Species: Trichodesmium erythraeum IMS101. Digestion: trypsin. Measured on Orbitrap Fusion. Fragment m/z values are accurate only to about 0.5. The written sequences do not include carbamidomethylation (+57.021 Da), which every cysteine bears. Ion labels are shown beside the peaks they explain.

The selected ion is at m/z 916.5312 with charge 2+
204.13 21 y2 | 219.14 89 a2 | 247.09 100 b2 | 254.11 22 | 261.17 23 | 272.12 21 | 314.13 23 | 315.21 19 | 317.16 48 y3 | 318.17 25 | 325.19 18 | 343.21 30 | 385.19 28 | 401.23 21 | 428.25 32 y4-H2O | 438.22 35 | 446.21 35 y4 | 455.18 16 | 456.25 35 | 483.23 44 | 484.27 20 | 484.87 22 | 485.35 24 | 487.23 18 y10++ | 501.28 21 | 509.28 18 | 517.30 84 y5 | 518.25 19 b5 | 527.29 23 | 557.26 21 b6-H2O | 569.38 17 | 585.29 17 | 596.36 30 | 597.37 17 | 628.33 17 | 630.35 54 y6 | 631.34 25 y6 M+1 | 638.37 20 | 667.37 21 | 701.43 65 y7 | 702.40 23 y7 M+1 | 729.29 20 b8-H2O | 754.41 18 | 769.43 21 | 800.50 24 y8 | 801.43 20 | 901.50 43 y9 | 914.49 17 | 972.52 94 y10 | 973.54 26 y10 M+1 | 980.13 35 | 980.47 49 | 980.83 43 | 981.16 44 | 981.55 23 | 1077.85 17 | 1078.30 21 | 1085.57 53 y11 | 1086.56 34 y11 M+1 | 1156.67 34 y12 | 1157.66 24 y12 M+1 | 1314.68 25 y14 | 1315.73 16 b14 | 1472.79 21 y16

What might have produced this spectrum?
VFLGTGTAIATVAIAELGK (almost certain)

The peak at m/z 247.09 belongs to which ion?
That peak, m/z 247.09, is b2: the first 2 residues (VF), charge 1+.

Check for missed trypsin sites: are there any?
There are none.

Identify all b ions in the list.
b2, b5 and b14.

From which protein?
Extracellular solute-binding protein, family 1 (Tery_3377, Q10Z45), residues 7 to 25.